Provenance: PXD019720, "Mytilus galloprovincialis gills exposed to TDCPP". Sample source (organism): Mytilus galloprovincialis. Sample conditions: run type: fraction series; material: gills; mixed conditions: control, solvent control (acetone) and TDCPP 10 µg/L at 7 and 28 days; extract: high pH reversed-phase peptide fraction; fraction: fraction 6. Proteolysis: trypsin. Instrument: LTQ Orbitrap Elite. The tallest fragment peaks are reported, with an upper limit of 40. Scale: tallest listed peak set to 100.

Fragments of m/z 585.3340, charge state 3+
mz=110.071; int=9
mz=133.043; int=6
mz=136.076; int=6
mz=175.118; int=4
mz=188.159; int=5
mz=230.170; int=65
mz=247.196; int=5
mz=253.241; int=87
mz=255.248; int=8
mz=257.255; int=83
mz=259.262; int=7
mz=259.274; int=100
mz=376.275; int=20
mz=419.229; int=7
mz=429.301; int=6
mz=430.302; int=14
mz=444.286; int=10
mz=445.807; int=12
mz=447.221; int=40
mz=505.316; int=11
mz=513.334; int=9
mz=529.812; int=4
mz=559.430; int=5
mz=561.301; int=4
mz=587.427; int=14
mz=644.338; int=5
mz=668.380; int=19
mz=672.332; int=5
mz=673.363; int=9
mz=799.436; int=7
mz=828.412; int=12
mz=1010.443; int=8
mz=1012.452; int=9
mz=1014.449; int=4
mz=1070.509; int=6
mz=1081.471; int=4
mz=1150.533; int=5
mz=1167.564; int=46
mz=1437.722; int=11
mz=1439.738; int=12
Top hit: [TMT6plex]-K[TMT6plex]PNQC[Carbamidomethyl]YEK[TMT6plex] (high)
Modifications: a TMT 6/10/11-plex tag on the N-terminus, a TMT 6/10/11-plex tag on K1, carbamidomethylation on C5 and a TMT 6/10/11-plex tag on K8
Elemental formula: C69[13C]12H131N16[15N]3O21S
Precursor error: +0.0 ppm
Intensity explained: 30%
Cleavages seen: 6 of 7
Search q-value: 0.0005
Protein match: THO complex subunit 1 (MGAL_10B002629, A0A8B6CGF5)
Position in protein: 235-242
Taxon: Mytilus galloprovincialis
Neutral mass: 1752.980 Da
Annotation: 133.043: imm C(cam); 136.076: imm Y; 230.170: intact tag; 376.275: y1; 505.316: y2; 559.430: a1; 587.427: b1; 668.380: y3; 828.412: y4; 1070.509: y6; 1150.533: y7-NH3; 1167.564: y7